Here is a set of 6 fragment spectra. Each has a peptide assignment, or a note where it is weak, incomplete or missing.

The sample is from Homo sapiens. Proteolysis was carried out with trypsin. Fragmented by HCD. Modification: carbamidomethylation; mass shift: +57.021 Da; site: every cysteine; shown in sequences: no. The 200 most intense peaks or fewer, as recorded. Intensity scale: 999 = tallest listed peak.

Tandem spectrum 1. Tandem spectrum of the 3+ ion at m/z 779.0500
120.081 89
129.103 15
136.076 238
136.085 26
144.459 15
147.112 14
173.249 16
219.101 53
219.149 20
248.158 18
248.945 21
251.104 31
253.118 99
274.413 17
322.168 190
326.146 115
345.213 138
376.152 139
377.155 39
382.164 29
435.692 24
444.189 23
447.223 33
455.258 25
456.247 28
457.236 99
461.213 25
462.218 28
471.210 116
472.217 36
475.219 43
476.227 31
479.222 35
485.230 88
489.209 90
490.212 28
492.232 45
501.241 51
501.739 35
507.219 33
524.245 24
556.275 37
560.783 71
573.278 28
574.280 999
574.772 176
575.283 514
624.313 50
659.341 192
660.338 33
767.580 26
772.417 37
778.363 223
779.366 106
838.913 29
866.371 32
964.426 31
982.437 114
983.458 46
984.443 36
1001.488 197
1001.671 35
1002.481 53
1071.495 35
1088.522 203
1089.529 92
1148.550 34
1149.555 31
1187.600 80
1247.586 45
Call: KEEHNYSLFVSDNLGEQPTK
Conf.: very likely, 90%
Explained peaks: 120.081 imm. F, 129.103 y1-H2O, 136.076 imm. Y, 147.112 y1, 248.158 y2, 251.104 internal YS, 345.213 y3, 435.692 b7-H2O^2, 455.258 y4-H2O, 456.247 y4-NH3, 492.232 b8-H2O^2, 501.241 b8^2, 501.739 b8^2 13C, 507.219 b4-NH3, 524.245 b4, 574.772 b9^2, 624.313 b10^2, 659.341 y6, 772.417 y7, 838.913 b14^2, 983.458 b8-H2O, 984.443 b8-NH3, 1001.488 b8, 1071.495 y10-NH3, 1088.522 y10, 1089.529 y10 13C, 1148.550 b9, 1149.555 b9 13C, 1187.600 y11, 1247.586 b10

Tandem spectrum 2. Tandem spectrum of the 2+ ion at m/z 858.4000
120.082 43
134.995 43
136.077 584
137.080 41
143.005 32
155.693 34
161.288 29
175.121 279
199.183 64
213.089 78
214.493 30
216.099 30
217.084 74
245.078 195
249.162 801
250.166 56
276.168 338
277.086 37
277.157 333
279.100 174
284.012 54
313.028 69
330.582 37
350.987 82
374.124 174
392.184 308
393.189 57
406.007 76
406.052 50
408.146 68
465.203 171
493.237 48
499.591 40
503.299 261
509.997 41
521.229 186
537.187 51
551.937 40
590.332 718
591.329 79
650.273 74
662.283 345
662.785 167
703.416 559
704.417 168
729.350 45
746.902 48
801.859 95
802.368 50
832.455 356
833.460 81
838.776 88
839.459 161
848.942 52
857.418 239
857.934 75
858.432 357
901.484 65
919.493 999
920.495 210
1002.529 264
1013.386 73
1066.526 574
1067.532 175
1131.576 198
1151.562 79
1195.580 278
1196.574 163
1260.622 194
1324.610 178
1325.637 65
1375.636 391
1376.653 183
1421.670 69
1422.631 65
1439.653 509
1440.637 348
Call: IYDEEM(ox)SELSNLTR
Conf.: near certain, 99%
Explained peaks: 136.077 imm. Y, 137.080 imm. Y 13C, 175.121 y1, 217.084 internal SE, 245.078 internal DE, 249.162 a2, 250.166 a2 13C, 276.168 y2, 277.086 internal EM(ox), 277.157 b2, 279.100 internal YD, 374.124 internal DEE, 392.184 b3, 393.189 b3 13C, 408.146 internal YDE, 493.237 a4, 503.299 y4, 521.229 b4, 537.187 internal YDEE, 590.332 y5, 650.273 b5, 703.416 y6, 704.417 y6 13C, 801.859 y13^2, 832.455 y7, 833.460 y7 13C, 901.484 y8-H2O, 919.493 y8, 920.495 y8 13C, 1002.529 y9-CH4SO, 1013.386 b8, 1066.526 y9, 1067.532 y9 13C, 1131.576 y10-CH4SO, 1195.580 y10, 1196.574 y10 13C, 1260.622 y11-CH4SO, 1324.610 y11, 1422.631 b12-H2O, 1439.653 y12, 1440.637 b12

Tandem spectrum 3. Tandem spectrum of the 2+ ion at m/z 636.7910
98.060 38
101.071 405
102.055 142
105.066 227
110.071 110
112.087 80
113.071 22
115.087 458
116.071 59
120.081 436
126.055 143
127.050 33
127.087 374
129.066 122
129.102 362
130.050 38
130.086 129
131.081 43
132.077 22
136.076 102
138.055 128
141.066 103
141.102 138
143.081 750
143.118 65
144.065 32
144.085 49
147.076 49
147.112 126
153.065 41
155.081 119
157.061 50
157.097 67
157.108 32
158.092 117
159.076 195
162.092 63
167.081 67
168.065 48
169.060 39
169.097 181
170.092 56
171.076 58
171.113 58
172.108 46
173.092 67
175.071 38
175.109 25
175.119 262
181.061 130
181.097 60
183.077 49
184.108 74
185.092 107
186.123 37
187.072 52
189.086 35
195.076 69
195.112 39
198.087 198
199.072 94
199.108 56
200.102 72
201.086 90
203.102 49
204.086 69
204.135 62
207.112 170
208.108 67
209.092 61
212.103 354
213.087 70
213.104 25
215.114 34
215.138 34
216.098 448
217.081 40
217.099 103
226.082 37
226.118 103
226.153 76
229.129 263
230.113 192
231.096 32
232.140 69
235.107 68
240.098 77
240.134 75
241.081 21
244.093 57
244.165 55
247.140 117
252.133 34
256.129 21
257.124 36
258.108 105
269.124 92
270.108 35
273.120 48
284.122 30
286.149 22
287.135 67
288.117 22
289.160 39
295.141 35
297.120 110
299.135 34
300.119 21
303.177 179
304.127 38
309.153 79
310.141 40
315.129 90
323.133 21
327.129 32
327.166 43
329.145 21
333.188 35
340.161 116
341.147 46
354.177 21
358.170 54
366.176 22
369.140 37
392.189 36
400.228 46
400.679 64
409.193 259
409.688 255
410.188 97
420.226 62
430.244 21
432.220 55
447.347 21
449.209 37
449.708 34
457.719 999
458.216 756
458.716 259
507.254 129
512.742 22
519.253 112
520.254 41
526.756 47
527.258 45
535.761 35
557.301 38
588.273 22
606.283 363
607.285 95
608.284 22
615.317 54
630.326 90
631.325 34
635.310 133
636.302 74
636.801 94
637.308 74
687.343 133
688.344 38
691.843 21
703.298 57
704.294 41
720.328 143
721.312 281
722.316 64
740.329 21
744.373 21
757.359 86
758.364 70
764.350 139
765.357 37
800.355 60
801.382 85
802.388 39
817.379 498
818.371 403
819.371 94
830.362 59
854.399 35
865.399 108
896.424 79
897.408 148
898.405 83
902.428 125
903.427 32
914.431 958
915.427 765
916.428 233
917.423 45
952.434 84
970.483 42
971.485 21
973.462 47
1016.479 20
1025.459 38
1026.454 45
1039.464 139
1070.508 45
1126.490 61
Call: AASQPPNSSEAGR via the M+1 peak
Conf.: likely, 80%
Other possibilities: AASQ(deam)PPNSSEAGR [long shot, 10%]
A deamidated peptide is hard to tell from a heavier isotope of the unmodified one.
Explained peaks under the best match: 101.071 imm. Q, 102.055 imm. E, 112.087 imm. R-NH3, 115.087 a2, 143.081 b2, 144.085 b2 13C, 157.108 y1-H2O, 158.092 y1-NH3, 175.119 y1, 212.103 b3-H2O, 213.104 b3-H2O 13C, 215.114 y2-NH3, 230.113 b3, 232.140 y2, 240.098 internal EAG-H2O, 258.108 internal EAG, 269.124 internal ASQ-H2O, 270.108 internal SEA-H2O, 286.149 y3-NH3, 287.135 internal ASQ, 288.117 internal SEA, 299.135 internal PNS, 303.177 y3, 309.153 internal PPN, 340.161 b4-H2O, 341.147 b4-NH3, 358.170 b4, 400.679 y8-NH3^2, 409.193 y8^2, 432.220 y4, 449.209 y9-NH3^2, 449.708 y9-NH3^2 13C, 457.719 y9^2, 512.742 y10-H2O^2, 519.253 y5, 520.254 y5 13C, 588.273 y6-H2O, 606.283 y6, 607.285 y6 13C, 608.284 y6 13C2, 636.302 parent^2, 636.801 parent^2 13C, 637.308 parent^2 13C2, 703.298 y7-NH3, 720.328 y7, 800.355 y8-NH3, 817.379 y8, 896.424 y9-H2O, 897.408 y9-NH3, 898.405 y9-NH3 13C, 914.431 y9, 915.427 y9 13C, 916.428 y9 13C2, 1025.459 y10-NH3, 1026.454 y10-NH3 13C

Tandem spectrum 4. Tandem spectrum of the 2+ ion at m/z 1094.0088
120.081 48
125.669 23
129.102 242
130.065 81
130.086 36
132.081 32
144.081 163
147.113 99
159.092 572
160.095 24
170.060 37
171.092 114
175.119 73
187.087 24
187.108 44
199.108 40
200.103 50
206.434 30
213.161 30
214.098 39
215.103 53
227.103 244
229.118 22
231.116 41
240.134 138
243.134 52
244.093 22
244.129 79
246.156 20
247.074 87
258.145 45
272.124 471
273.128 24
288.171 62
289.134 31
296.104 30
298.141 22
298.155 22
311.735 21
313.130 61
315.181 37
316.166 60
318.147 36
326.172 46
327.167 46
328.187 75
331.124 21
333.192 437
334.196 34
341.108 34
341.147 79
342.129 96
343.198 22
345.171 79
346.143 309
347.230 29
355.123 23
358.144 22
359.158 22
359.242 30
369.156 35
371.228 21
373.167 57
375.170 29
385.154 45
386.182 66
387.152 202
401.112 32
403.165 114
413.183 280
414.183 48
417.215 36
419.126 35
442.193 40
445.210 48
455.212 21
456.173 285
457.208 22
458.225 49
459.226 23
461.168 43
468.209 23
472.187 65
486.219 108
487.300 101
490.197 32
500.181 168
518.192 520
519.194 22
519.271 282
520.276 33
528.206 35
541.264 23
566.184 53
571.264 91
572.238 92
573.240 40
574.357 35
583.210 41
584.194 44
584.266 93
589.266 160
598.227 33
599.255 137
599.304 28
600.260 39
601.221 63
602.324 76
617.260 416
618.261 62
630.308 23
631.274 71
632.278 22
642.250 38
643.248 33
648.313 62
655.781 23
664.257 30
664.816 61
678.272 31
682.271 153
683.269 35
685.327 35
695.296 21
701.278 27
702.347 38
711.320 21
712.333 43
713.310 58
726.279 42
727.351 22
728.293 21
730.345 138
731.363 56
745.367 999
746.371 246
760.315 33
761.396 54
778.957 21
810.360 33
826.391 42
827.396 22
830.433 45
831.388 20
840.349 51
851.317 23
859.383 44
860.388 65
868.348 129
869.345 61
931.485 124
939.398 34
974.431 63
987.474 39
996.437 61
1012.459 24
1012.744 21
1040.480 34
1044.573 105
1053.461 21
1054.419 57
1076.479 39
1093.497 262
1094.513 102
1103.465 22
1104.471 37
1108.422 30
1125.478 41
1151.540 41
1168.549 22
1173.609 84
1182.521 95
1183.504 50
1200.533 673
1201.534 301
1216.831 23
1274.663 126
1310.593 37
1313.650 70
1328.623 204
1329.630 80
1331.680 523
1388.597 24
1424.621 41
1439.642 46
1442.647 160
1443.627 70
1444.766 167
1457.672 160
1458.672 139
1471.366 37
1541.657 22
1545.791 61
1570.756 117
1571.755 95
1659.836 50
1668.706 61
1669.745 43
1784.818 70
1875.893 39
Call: GDVMDVIEKPENDPEWWK
Conf.: near certain, 99%
Explained peaks: 129.102 y1-H2O, 130.086 y1-NH3, 147.113 y1, 159.092 imm. W, 160.095 imm. W 13C, 187.108 internal DV-CO, 199.108 internal PE-CO, 213.161 internal VI, 215.103 internal DV, 227.103 internal PE, 231.116 internal VM, 240.134 internal EK-H2O, 243.134 internal IE, 244.093 internal EN, 244.129 a3, 247.074 internal MD, 258.145 internal EK, 272.124 b3, 273.128 b3 13C, 315.181 y2-H2O, 316.166 y2-NH3, 328.187 internal DVI, 333.192 y2, 334.196 y2 13C, 341.147 internal PEN, 342.129 internal DPE, 345.171 internal WW-CO, 346.143 internal DVM, 371.228 internal IEK, 373.167 internal WW, 375.170 a4, 385.154 b4-H2O, 403.165 b4, 413.183 internal PEW, 414.183 internal PEW 13C, 445.210 internal VMDV, 456.173 internal PEND, 459.226 internal MDVI, 461.168 internal DVMD, 490.197 a5, 500.181 b5-H2O, 518.192 b5, 519.194 b5 13C, 519.271 y3, 520.276 y3 13C, 528.206 internal DPEW, 589.266 a6, 599.255 b6-H2O, 600.260 b6-H2O 13C, 617.260 b6, 618.261 b6 13C, 630.308 y4-H2O, 648.313 y4, 664.816 y10^2, 682.271 internal PENDPE, 683.269 internal PENDPE 13C, 702.347 a7, 712.333 b7-H2O, 713.310 b13-NH3^2, 727.351 y5-H2O, 730.345 b7, 745.367 y5, 746.371 y5 13C, 831.388 a8, 859.383 b8, 860.388 y6, 974.431 y7, 987.474 b9, 1182.521 y9-H2O, 1183.504 y9-NH3, 1200.533 y9, 1201.534 y9 13C, 1310.593 b12-NH3, 1328.623 y10, 1329.630 y10 13C, 1442.647 b13, 1457.672 y11, 1458.672 y11 13C, 1570.756 y12, 1571.755 y12 13C

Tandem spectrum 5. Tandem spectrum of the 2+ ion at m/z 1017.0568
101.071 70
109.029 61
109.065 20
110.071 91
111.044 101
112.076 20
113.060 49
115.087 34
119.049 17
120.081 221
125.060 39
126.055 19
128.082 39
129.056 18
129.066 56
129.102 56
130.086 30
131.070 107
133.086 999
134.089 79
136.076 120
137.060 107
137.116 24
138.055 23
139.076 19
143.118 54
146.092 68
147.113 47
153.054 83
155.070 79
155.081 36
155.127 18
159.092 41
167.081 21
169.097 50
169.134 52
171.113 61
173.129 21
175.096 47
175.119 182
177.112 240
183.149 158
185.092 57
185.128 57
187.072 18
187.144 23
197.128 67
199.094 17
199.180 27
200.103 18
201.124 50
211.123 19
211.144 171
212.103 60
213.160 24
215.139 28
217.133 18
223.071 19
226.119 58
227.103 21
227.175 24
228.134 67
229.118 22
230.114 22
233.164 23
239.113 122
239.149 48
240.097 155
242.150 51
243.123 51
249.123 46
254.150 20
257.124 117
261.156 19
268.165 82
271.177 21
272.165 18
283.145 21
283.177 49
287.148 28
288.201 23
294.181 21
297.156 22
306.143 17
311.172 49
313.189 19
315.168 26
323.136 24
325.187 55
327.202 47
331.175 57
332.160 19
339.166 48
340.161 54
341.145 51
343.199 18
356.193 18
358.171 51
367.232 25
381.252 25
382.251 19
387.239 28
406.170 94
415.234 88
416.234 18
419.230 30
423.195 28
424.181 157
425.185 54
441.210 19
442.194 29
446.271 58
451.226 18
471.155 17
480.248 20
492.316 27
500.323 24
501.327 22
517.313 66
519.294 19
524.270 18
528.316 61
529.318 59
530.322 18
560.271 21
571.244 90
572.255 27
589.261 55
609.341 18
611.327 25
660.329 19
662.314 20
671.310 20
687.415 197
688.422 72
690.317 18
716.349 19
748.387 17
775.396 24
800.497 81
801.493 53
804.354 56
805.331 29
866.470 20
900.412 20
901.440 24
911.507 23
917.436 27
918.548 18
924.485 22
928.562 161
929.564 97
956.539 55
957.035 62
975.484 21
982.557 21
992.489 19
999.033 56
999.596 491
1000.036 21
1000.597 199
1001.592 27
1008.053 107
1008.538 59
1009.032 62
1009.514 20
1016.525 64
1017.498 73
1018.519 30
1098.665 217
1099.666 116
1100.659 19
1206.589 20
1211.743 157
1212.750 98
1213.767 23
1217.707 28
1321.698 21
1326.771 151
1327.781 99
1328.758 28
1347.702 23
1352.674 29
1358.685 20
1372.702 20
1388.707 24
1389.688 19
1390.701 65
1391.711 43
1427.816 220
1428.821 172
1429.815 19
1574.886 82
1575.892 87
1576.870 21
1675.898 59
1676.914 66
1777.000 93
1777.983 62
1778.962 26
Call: QQTTFTDLVAQLGLASALR
Conf.: near certain, 99%
Explained peaks: 101.071 a1, 120.081 imm. F, 175.119 y1, 212.103 internal ASA-H2O, 230.114 internal ASA, 239.113 b2-H2O, 240.097 b2-NH3, 242.150 internal GLA, 257.124 b2, 271.177 y2-NH3, 288.201 y2, 313.189 internal AQL, 340.161 b3-H2O, 341.145 b3-NH3, 343.199 internal LASA, 358.171 b3, 441.210 b4-H2O, 442.194 b4-NH3, 446.271 y4, 517.313 y5, 589.261 b5-NH3, 687.415 y7, 688.422 y7 13C, 690.317 b6-NH3, 800.497 y8, 801.493 y8 13C, 804.354 b7-H2O, 805.331 b7-NH3, 917.436 b8-H2O, 928.562 y9, 929.564 y9 13C, 982.557 y10-NH3, 999.596 y10, 1000.597 y10 13C, 1001.592 y10 13C2, 1008.053 parent-H2O^2, 1008.538 parent-NH3^2, 1009.032 parent-NH3^2 13C, 1098.665 y11, 1099.666 y11 13C, 1211.743 y12, 1212.750 y12 13C, 1326.771 y13, 1327.781 y13 13C, 1427.816 y14, 1428.821 y14 13C, 1429.815 y14 13C2, 1574.886 y15, 1575.892 y15 13C, 1777.000 y17

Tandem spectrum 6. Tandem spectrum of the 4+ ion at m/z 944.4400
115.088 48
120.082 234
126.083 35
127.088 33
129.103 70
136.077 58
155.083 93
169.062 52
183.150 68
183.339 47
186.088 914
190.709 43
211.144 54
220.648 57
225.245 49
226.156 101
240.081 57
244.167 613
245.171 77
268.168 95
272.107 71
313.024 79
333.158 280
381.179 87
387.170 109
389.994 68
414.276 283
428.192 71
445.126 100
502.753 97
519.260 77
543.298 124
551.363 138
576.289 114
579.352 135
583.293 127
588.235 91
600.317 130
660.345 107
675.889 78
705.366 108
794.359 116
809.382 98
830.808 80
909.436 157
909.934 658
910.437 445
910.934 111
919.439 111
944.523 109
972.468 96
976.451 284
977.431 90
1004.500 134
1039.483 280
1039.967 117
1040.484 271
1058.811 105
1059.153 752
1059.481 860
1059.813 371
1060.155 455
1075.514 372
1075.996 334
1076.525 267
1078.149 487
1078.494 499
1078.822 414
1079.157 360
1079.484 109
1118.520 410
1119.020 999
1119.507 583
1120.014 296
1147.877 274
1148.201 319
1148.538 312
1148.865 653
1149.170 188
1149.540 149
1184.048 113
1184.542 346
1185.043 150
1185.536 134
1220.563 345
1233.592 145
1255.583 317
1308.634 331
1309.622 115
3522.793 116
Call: ANFPLGPGPEGPMAAMSAMEPHHVN(deam)GSLGSGDMDGLPK
Conf.: very likely, 90%
Explained peaks: 120.082 imm. F, 127.088 internal GP-CO, 129.103 y1-H2O, 155.083 internal GP, 169.062 b2-NH3, 186.088 b2, 226.156 y2-H2O, 244.167 y2, 245.171 y2 13C, 268.168 internal PLG, 333.158 b3, 381.179 internal PGPE, 414.276 y4, 543.298 b5, 583.293 b6-NH3, 600.317 b6, 660.345 y6, 909.934 y18^2, 910.437 y18^2 13C, 910.934 y18^2 13C2, 919.439 y9, 976.451 y10, 1039.967 y20^2, 1059.153 y32^3, 1059.481 y32^3 13C, 1059.813 y32^3 13C2, 1060.155 y32^3 13C3, 1075.514 y21^2, 1078.149 y33^3, 1119.020 y22^2, 1184.542 y23^2, 1185.043 y23^2 13C, 1185.536 y23^2 13C2, 1233.592 y13, 1255.583 y25^2